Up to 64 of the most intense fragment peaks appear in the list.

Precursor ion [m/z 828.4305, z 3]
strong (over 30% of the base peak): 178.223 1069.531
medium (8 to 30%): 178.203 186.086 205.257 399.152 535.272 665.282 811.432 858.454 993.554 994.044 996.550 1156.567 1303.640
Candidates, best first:
  ANPK[+114.0429]IGIGMLAFSPDSYFLATR (prob. 60%)
  other (prob. 40%)
Measured neutral mass: 2482.270 Da
Matched peaks: b2 at 186.086, y9^2 at 535.272, y9 at 1069.531, y10 at 1156.567, y11 at 1303.640

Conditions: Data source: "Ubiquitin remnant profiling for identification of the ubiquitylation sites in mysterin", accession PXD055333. Source species: Homo sapiens. Experimental condition: strain: HEK293T; material: cells; genotype: mysterin RING finger and ATPase mutant (H4014N/K2426A/K2775A) overexpression; extract: K-ε-GG ubiquitin remnant peptide enrichment. Protease: trypsin. Instrument = Orbitrap Fusion Lumos; fragmentation = HCD.